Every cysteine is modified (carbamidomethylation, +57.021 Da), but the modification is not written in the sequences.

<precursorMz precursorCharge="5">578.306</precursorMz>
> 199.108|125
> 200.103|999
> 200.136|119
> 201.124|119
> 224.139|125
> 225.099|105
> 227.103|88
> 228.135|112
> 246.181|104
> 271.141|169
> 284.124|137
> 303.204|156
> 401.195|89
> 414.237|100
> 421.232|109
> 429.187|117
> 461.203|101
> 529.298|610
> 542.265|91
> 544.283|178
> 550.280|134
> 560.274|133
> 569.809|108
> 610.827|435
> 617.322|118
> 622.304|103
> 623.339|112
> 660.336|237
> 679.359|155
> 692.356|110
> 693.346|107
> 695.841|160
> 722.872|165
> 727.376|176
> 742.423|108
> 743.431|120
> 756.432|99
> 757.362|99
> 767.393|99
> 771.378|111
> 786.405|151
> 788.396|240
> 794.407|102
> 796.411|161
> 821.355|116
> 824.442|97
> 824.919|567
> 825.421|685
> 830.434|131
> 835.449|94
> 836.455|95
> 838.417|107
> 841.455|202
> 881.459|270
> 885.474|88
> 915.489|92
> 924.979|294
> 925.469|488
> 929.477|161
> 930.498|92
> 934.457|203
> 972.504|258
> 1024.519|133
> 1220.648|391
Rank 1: AQAQGDKLNLSLGFSHPVVHQMPEGVK, almost certain
Molecular formula: C127H203N37O38S; Theoretical neutral mass: 2886.4810 Da; Backbone bonds with an ion: 17 of 26; Neutral mass: 2886.494 Da; Stretches of unproven order: A1-Q2, G5-L10, P17-V18, P23-E24, V26-K27
Annotated peaks:
PE-CO internal: 199.108
b2: 200.103
LS internal: 201.124
SH internal: 225.099
PE internal: 227.103
LN internal: 228.135
y2: 246.181
b3: 271.141
PEG internal: 284.124
y3: 303.204
y4-H2O: 414.237
GFSH internal: 429.187
y5: 529.298
y15 3+: 550.280
y11 2+: 610.827
y6: 660.336
y12 2+: 679.359
PVVHQM internal: 692.356
y13 2+: 722.872
y7-NH3: 771.378
y7: 788.396
b8-H2O: 794.407
y14 2+: 796.411
y15 2+: 824.919
b16-H2O 2+: 825.421
y23 3+: 830.434
y16 2+: 881.459
y17 2+: 924.979
y8: 925.469
y18-H2O 2+: 972.504
y9: 1024.519
y11: 1220.648

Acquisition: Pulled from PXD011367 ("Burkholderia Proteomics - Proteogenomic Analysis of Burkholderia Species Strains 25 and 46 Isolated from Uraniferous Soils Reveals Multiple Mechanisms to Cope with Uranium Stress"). Sample from Burkholderia sp. H5.7(2011). Two Burkholderia strains isolated from uranium-contaminated soil were grown in microcosms with or without uranyl nitrate to study how they cope with uranium stress. Cell proteomes from treated and untreated cultures at day 1, the time of maximum uranium depletion, were compared by label-free shotgun proteomics alongside genome sequencing. Sample details: strain: SRS-46; genome: SAMN08567954; material: cells; treatment: untreated (no uranium); dose: 0 µM uranium; time: 1 day; medium: 4 M medium with 0.04% yeast extract. The digesting enzyme was trypsin. Acquisition instrument: Q Exactive.